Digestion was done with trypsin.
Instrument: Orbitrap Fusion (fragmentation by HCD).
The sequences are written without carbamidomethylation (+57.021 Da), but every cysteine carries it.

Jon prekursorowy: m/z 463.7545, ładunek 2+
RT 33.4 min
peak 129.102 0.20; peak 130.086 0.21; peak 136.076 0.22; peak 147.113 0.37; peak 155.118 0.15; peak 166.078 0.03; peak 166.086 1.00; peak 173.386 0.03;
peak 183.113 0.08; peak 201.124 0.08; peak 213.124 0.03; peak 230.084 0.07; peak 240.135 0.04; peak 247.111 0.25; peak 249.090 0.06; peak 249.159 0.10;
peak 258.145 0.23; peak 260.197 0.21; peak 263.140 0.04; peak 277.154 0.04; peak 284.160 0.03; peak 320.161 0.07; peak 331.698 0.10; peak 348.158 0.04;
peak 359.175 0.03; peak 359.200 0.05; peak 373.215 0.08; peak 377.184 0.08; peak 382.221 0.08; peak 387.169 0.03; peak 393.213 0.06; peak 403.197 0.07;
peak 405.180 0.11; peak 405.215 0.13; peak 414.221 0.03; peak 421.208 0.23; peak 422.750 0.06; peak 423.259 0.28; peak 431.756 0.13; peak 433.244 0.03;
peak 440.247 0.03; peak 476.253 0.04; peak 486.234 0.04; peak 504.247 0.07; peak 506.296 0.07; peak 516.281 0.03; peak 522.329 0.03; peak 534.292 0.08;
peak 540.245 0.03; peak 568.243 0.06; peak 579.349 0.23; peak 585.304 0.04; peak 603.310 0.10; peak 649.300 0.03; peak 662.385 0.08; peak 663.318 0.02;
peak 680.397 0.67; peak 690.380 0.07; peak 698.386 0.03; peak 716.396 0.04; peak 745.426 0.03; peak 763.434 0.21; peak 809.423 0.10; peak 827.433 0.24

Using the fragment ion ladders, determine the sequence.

The precursor sits at m/z 463.7545 with charge 2+, so the neutral mass is 925.494 Da.

Start at 19.018 (water plus a proton) and follow the y series from the C-terminus:
y1 147.113: +128.095 = K
y2 260.197: +113.084 = L/I
y3 423.259: +163.062 = Y
y4 522.329: +99.070 = V
y5 579.349: +57.020 = G
y6 680.397: +101.048 = T
y7 827.433: +147.036 = M(+15.99)
Remainder from the last y ion to MH+: 99.07 = V

b ions in order from the N-terminus, measured from a proton (1.007):
b2 247.111: +246.104 = a gap consistent with M(+15.99) + V
b3 348.158: +101.047 = T
b4 405.180: +57.022 = G
b5 504.247: +99.067 = V
Final b -> MH+ less water: 404.24 = residues left unassigned

VM(ox)TGVYIK, calculated mass 925.494 Da, is the peptide that was matched. Telling L from I takes more than these masses.

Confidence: 99%
Identified fragments: 147.11 y1 +K | 260.20 y2 +I | 423.26 y3 +Y | 522.33 y4 +V | 579.35 y5 +G | 680.40 y6 +T | 827.43 y7 +M(ox) | 414.22 y7++ | 247.11 b2 +VM(ox) | 348.16 b3 +T | 405.18 b4 +G | 504.25 b5 +V | 129.10 y1-H2O | 130.09 y1-NH3 | 662.39 y6-H2O | 331.70 y6-H2O++ | 763.43 y7-CH4SO | 809.42 y7-H2O | 382.22 y7-CH4SO++ | 405.22 y7-H2O++ | 183.11 b2-CH4SO | 284.16 b3-CH4SO | 387.17 b4-H2O | 440.25 b5-CH4SO | 486.23 b5-H2O | 603.31 b6-CH4SO | 649.30 b6-H2O | 716.40 b7-CH4SO | 320.16 a3 | 377.18 a4 | 476.25 a5 | 431.76 parent-CH4SO++ | 240.14 int TGV-H2O | 249.09 int M(ox)T | 249.16 int YI-CO | 258.15 int TGV | 263.14 int VY | 277.15 int YI | 421.21 int TGVY | 433.24 int GVYI | 136.08 imm(Y)